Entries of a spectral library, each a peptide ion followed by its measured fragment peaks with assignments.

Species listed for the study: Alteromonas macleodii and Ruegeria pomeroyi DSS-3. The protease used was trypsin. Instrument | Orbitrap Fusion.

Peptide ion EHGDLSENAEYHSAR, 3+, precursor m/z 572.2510
175.119 70 y1
176.082 16
183.113 20
211.107 16
221.103 59
228.134 46
235.627 31 y4++
239.114 25 a2
243.079 17
249.098 79 b2-H2O
260.106 29
267.108 57 b2
317.159 22 y5++
333.188 70 y3
389.250 20
402.245 27
421.146 50 b4-H2O
460.287 21
470.247 84 y4
507.260 27
516.289 22
534.228 18 b5-H2O
552.240 16 b5
574.326 38
603.253 22
621.263 16 b6-H2O
633.310 87 y5
660.341 96
688.373 85
762.351 57 y6
799.402 22
816.433 45
833.388 33 y7
917.480 100
932.453 18
947.434 27 y8
1031.523 36
1033.503 20
1042.489 18
1134.549 23
Probability correct: 99%